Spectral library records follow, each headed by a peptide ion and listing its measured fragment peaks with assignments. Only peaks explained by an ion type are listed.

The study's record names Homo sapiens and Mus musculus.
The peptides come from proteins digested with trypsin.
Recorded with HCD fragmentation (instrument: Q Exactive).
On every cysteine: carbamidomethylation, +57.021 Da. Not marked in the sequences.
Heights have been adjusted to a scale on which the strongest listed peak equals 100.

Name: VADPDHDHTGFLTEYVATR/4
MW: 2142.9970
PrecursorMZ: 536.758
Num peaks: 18
158.092 8 y(1)-NH3
171.113 23 b(2)
175.119 37 y(1)
231.097 8 internal TE
259.141 9 y(2)-NH3
276.167 18 y(2)
286.140 13 b(3)
347.204 100 y(3)
446.273 69 y(4)
523.220 16 b(10)++
596.756 33 b(11)++
609.336 63 y(5)
653.295 16 b(12)++
694.816 42 b(13)-H2O++
738.380 23 y(6)
759.336 12 b(14)-H2O++
768.341 16 b(14)++
839.430 10 y(7)
ID confidence: confident, 99%

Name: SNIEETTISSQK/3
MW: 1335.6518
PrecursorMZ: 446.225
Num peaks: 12
101.071 23 immonium Q
102.055 29 immonium E
129.103 76 y(1)-H2O
130.086 22 y(1)-NH3
147.113 33 y(1)
202.082 41 b(2)
258.145 17 y(2)-NH3
315.167 13 b(3)
362.202 19 y(3)
449.236 100 y(4)
562.321 39 y(5)
663.371 12 y(6)
ID confidence: confident, 99%